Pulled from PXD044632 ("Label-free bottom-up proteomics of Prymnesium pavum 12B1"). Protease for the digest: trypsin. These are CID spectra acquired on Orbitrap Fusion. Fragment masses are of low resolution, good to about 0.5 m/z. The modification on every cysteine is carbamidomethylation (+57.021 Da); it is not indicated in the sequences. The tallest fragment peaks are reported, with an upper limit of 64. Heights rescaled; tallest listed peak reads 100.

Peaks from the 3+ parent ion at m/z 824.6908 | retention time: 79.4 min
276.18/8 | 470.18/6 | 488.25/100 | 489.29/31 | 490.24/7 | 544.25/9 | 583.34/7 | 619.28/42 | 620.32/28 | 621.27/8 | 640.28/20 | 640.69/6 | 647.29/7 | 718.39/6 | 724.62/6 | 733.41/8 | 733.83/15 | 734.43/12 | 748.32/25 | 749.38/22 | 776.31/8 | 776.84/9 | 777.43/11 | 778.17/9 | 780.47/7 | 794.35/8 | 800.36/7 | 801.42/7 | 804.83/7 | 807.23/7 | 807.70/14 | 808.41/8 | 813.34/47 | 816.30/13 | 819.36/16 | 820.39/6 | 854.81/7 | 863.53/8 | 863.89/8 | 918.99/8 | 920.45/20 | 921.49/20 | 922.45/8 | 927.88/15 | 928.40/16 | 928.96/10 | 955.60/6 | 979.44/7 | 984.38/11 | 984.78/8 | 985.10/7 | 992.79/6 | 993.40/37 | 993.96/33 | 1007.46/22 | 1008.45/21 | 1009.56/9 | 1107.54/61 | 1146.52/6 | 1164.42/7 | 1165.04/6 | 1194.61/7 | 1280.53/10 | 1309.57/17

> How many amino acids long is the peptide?
21 amino acid residues.

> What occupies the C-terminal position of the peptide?
Lysine (K)

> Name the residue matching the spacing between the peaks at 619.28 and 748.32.
The distance between the peaks is 129.04, which fits the residue mass of glutamate (E), 129.04.

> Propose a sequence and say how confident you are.
LNCKPYDSSVDWSTAEMPDEK (confidence 99%)

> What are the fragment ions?
* 276.18 = y2
* 470.18 = y4-H2O
* 488.25 = y4
* 489.29 = y4 iso1
* 619.28 = y5
* 640.28 = b11++
* 733.41 = b12++
* 748.32 = y6
* 776.31 = b6
* 776.84 = b13++
* 819.36 = y7
* 820.39 = y7 iso1
* 920.45 = y8
* 921.49 = y16-H2O++
* 927.88 = b16++
* 984.38 = b17-NH3++ or b17-H2O++
* 993.40 = b17++
* 1007.46 = y9
* 1146.52 = b10-H2O
* 1164.42 = b10

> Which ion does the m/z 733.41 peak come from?
m/z 733.41 represents b12++, namely the first 12 residues (LNCKPYDSSVDW), charge 2+.